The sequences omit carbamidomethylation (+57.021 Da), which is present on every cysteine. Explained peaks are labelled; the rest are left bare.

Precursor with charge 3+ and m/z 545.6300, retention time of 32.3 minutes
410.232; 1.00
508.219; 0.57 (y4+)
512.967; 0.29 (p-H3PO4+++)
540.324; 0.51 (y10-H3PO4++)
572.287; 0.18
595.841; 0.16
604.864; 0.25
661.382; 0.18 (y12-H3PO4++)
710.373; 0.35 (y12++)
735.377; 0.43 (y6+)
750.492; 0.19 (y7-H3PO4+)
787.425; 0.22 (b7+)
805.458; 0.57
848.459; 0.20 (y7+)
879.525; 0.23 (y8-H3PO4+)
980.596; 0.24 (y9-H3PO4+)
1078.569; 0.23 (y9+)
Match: SKLEVTEIVKPS[Phospho]PK
Certainty: almost certain, 99%
Mods: phosphorylation on S12; Calculated monoisotopic mass: 1633.8692 Da; Precursor mass error: -0.6 ppm; Intensity explained: 63%; Cleavages seen: 5 of 13; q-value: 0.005; From protein: E3 ubiquitin-protein ligase RBBP6 (RBBP6, Q7Z6E9); Residues: 1168-1181; Observed mass: 1633.868 Da; Order taken from the database: S1-K2, L3-V5, T6-E7, V9-K10, P11-K14

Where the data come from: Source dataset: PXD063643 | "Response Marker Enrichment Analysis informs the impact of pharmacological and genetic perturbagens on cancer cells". Sample origin: Homo sapiens. Sample details: strain: HL-60; material: acute myeloid leukaemia cell line cells; health: acute myeloid leukaemia; extract: phosphopeptide enrichment (TiO2). The protease used was trypsin. Mass spectrometer: Q Exactive.